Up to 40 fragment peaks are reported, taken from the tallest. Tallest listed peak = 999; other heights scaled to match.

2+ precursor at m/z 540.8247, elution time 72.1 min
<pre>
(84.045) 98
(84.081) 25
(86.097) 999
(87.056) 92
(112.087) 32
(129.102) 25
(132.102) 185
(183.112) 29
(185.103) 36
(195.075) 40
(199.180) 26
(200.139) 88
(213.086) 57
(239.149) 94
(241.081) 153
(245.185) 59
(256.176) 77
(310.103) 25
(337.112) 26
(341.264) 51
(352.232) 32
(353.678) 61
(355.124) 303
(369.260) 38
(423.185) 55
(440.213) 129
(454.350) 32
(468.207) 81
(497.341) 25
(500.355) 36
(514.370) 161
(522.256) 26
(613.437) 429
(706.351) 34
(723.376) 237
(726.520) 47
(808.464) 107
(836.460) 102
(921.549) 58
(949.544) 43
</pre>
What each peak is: {"132.102": "y1", "245.185": "y2", "514.370": "y4", "613.437": "y5", "726.520": "y6", "241.081": "b2", "355.124": "b3", "468.207": "b4", "723.376": "b6", "836.460": "b7", "949.544": "b8", "497.341": "y4-NH3", "337.112": "b3-H2O", "706.351": "b6-NH3", "353.678": "b6-NH3²⁺", "84.045": "a1", "213.086": "a2", "440.213": "a4", "808.464": "a7", "921.549": "a8", "256.176": "int VR", "369.260": "int IVR", "86.097": "L/I immonium", "87.056": "N immonium", "112.087": "R-NH3 immonium"}
Ranked matches:
* (pyro)-QENIVRILL [very high]
Modified residues: cyclisation to pyroglutamate on the N-terminus; Chemical formula: C49H85N13O14; Precursor mass error: +0.9 ppm; Share of listed intensity explained: 85%; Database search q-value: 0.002; Protein match: Receptor-interacting serine/threonine-protein kinase 4 (RIPK4, P57078); Species: Homo sapiens

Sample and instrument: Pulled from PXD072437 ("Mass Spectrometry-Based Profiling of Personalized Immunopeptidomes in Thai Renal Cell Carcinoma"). The analysed material came from Homo sapiens. Sample details: material: kidney tumour tissue; clinical group: renal cell carcinoma; extract: HLA class I immunopeptides (W6/32 immunoprecipitation); fraction: 8. No protease digestion was performed before the peptides were measured. For these measurements the instrument was Q Exactive HF.